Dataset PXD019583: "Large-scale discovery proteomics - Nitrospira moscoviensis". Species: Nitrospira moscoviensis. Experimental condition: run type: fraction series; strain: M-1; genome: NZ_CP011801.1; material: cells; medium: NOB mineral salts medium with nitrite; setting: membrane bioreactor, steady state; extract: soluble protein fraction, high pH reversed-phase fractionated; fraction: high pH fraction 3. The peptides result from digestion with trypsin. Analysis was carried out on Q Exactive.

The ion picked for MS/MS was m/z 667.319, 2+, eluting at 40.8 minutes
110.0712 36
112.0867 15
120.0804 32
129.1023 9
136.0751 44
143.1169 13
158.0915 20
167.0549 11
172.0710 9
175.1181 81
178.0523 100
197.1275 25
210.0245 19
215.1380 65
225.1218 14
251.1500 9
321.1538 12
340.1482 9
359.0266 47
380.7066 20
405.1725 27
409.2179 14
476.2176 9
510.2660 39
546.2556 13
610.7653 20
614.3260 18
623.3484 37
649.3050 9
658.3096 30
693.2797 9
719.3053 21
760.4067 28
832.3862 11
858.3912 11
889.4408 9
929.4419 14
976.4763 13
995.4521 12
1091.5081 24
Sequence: EIDSEHLTSFR
ID confidence: 99%
PTMs: none
Calculated monoisotopic mass: 1332.6310 Da
Share of listed intensity explained: 54%
Cleavages seen: 8 of 10
Ion assignments: y1 (175.12), y3 (409.22), y4 (510.27), y5 (623.35), y6 (760.41), y6++ (380.71), y7 (889.44), y8 (976.48), y9 (1091.51), y9++ (546.26), y1-NH3 (158.09), b2-H2O (225.12), b3-H2O (340.15), b6-H2O (693.28), a2 (215.14), prec-H2O++ (658.31), internal HL (251.15), Imm-H (110.07), Imm-R-NH3 (112.09), Imm-F (120.08)